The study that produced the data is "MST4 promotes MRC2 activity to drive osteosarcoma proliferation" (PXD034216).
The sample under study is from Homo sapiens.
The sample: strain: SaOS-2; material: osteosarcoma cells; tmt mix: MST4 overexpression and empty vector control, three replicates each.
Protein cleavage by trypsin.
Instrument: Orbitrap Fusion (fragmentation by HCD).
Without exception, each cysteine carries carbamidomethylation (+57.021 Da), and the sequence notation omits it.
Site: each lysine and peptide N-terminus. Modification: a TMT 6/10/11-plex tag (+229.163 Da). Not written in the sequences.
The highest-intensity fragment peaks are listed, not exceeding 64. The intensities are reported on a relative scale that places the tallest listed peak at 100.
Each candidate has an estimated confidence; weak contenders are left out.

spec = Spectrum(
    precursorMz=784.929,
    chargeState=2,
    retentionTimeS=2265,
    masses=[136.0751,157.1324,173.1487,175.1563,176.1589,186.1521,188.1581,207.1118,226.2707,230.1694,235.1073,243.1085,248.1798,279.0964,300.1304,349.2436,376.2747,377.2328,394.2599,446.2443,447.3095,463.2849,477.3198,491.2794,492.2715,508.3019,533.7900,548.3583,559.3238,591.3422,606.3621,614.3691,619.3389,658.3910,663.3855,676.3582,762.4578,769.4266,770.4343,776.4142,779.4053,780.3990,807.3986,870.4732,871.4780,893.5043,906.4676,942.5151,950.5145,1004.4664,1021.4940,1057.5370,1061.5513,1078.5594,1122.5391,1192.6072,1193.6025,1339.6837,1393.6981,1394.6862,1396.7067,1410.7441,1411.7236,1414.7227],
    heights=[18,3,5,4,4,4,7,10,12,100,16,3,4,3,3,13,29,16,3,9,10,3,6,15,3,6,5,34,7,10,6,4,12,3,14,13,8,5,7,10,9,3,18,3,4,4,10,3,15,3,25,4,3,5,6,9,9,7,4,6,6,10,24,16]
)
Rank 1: FNQGMVDTAK (confident)
Chemical formula: C63[13C]8H115N15[15N]2O20S
Share of listed intensity explained: 61%
Backbone bonds with an ion: 9 of 9
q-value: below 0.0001
Measured neutral mass: 1567.843 Da
Residues whose order the peaks leave open: none
Ion assignments: 376.2747: y1, 447.3095: y2, 548.3583: y3, 663.3855: y4, 762.4578: y5, 950.5145: y7, 1192.6072: y9, 377.2328: b1, 491.2794: b2, 619.3389: b3, 676.3582: b4, 807.3986: b5, 906.4676: b6, 1021.4940: b7, 1122.5391: b8, 1061.5513: y8-17, 1004.4664: b7-17, 349.2436: a1, 463.2849: a2, 591.3422: a3, 779.4053: a5, 776.4142: precursor-17^2, 243.1085: internal NQ, 300.1304: internal NQG, 230.1694: cleaved tag, 1193.6025: y9+i